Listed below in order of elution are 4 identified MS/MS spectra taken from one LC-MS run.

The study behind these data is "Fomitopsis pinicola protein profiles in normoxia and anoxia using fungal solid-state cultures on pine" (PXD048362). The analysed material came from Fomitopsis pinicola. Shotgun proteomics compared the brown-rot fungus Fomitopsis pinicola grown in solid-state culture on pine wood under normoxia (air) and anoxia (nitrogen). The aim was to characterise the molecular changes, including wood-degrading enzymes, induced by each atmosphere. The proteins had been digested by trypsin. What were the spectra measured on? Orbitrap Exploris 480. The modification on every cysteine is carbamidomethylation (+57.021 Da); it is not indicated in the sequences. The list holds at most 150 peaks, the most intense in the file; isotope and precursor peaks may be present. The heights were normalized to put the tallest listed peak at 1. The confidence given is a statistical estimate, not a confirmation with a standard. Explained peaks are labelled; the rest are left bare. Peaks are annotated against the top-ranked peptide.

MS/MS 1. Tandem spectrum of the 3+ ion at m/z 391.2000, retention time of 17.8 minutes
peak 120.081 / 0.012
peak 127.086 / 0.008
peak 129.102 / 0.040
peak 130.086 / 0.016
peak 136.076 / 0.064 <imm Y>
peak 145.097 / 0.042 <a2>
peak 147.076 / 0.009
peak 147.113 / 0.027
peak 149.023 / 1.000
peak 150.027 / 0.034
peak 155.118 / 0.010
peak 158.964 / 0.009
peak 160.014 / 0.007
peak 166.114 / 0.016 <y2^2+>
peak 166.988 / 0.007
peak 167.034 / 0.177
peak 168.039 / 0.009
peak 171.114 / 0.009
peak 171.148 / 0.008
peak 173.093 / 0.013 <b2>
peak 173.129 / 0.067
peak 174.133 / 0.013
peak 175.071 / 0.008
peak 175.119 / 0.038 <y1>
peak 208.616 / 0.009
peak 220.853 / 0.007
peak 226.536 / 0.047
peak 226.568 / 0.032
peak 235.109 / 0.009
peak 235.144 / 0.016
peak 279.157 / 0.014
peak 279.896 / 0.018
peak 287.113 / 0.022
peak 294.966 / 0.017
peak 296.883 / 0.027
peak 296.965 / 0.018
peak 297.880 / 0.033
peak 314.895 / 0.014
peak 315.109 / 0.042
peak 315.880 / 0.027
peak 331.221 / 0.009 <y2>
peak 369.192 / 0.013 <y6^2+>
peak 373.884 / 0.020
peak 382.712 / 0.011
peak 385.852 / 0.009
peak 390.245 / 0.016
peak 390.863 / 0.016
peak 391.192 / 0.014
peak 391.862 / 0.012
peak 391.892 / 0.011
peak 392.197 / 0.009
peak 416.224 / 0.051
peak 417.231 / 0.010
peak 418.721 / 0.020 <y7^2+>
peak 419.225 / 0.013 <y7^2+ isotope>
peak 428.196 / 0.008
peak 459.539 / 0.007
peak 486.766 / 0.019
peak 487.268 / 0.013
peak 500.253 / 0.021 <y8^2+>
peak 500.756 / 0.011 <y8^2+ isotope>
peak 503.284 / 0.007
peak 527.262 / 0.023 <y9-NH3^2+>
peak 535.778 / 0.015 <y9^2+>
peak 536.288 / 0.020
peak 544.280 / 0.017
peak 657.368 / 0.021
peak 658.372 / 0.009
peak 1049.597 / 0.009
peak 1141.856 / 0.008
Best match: TAYVAGYDRR
Confidence: probable
Calculated monoisotopic mass: 1170.5782 Da; Mass error: +0.0 ppm; Order not shown by the fragments: A5-D8

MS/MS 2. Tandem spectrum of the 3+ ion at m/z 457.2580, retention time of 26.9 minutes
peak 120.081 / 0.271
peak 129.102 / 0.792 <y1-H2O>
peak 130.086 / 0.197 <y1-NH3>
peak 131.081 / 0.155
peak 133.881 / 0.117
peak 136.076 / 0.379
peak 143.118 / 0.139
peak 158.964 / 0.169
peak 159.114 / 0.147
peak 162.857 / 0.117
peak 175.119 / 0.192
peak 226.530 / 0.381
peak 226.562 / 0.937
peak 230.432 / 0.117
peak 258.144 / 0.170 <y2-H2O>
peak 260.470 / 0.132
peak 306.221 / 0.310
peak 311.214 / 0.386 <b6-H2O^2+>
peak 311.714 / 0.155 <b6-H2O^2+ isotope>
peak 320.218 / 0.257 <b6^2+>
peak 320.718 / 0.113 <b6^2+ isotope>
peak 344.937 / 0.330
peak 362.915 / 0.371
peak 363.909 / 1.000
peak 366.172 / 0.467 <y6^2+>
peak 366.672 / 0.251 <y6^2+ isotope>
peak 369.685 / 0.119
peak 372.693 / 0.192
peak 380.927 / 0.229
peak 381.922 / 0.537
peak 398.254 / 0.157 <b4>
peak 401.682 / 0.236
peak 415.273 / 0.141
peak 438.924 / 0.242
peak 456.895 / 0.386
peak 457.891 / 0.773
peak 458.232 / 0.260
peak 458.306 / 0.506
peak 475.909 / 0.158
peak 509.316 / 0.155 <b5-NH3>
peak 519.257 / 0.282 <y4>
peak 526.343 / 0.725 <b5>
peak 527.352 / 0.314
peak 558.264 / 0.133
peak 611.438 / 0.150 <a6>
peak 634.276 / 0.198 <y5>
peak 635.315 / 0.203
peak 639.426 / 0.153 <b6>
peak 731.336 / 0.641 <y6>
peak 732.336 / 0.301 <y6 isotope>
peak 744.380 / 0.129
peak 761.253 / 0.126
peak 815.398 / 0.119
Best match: RIAGKLPDGWEK
Confidence: probable
Calculated monoisotopic mass: 1368.7514 Da; Mass error: +0.6 ppm; Order not shown by the fragments: R1-G4, G9-K12

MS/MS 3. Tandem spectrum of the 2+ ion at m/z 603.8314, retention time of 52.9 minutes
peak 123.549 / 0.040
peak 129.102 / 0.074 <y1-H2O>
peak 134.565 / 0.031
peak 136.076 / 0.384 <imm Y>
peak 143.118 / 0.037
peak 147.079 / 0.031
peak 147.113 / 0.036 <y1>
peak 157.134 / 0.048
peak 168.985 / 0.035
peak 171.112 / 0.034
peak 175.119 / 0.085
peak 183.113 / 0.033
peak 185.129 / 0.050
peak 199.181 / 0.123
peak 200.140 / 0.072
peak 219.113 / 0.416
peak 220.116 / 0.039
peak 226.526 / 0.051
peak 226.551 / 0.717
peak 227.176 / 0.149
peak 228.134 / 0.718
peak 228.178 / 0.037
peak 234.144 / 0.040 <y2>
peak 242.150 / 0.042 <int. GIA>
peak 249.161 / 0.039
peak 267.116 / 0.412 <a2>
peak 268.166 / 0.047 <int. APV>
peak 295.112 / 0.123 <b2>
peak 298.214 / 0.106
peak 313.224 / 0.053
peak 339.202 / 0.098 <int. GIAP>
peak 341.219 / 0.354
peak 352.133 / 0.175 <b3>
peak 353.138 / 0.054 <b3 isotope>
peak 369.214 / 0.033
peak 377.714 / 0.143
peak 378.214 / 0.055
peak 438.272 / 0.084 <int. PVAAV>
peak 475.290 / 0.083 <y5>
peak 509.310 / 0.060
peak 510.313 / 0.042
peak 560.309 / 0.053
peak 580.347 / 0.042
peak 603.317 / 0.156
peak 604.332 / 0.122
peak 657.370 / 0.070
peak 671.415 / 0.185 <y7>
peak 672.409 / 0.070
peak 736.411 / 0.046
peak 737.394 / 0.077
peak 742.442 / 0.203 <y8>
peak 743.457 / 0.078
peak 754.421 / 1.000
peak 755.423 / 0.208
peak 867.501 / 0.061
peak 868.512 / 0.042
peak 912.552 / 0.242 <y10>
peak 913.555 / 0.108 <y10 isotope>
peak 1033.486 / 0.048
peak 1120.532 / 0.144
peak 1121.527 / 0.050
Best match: YMGIAPVAAVSK
Confidence: confident
Calculated monoisotopic mass: 1205.6478 Da; Mass error: +0.3 ppm; Order not shown by the fragments: Y1-M2, P6-V7, A8-V10
Further peaks fit a co-eluting peptide: LNLIPPGQTVR [z=2] - y1 175.119 | b2 228.134 | b3 341.219 | y6 657.370 | y7 754.421 | y8 867.501

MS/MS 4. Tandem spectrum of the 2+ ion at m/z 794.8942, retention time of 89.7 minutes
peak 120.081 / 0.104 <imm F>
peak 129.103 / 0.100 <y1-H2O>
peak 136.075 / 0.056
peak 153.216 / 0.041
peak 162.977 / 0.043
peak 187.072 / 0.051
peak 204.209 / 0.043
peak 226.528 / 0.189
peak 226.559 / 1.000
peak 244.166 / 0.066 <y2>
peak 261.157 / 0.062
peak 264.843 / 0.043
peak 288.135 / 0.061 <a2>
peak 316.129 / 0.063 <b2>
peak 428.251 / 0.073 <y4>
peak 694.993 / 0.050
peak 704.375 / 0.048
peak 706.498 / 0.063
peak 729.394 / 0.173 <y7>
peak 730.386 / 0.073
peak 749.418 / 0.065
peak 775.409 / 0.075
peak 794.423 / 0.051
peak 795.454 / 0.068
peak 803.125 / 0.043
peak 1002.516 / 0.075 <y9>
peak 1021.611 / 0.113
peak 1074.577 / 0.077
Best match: EWLSASWPGFPSPK
Confidence: probable
Calculated monoisotopic mass: 1587.7722 Da; Mass error: +1.0 ppm; Order not shown by the fragments: E1-W2, L3-A5, S6-W7, P8-F10, P11-S12, P13-K14